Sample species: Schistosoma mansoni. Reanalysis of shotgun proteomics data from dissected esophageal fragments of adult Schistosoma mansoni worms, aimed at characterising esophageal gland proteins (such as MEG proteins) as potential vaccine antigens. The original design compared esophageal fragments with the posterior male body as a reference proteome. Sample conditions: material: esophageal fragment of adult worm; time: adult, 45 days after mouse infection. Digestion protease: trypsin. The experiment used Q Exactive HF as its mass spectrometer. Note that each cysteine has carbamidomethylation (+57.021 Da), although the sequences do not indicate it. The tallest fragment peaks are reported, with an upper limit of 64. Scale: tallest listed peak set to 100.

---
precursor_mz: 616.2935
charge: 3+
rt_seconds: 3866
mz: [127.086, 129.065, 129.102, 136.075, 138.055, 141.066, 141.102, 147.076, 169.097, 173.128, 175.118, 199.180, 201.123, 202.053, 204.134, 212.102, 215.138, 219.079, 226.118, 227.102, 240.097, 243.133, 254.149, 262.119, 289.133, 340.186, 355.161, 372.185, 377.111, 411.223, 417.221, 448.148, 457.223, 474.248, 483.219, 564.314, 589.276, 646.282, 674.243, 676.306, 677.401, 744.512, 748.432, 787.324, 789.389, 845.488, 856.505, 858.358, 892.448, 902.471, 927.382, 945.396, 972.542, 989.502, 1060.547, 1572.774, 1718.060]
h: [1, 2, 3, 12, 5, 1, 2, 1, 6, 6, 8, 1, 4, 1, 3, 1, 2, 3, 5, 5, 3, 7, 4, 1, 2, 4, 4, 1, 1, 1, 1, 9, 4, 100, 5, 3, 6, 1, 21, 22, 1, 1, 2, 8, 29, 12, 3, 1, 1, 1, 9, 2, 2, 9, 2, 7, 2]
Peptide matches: {"AM(+15.99)NDPEIASILSDPAMR": "confident"}
Molecular formula: C76H127N21O28S2
Calculated monoisotopic mass: 1845.8601 Da
Mass error: -0.8 ppm
Bonds covered: 11 of 16
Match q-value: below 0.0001
Protein's organism: Schistosoma mansoni
Residues whose order the peaks leave open: A1-M2, N3-D4, P5-E6, P14-M16
Fragment matches: 175.118 = y1 +R | 474.248 = y4 +PAM | 589.276 = y5 +D | 676.306 = y6 +S | 789.389 = y7 +L | 902.471 = y8 +I | 989.502 = y9 +S | 1060.547 = y10 +A | 219.079 = b2 +AM(+15.99) | 448.148 = b4 +ND | 674.243 = b6 +PE | 787.324 = b7 +I | 858.358 = b8 +A | 945.396 = b9 +S | 289.133 = y2-NH3 | 457.223 = y4-NH3 | 927.382 = b9-H2O | 141.102 = int PA-CO | 169.097 = int PA | 173.128 = int SI-CO | 201.123 = int SI | 215.138 = int EI-CO | 227.102 = int PE | 243.133 = int EI | 340.186 = int PEI | 377.111 = int M(+15.99)ND | 411.223 = int PEIA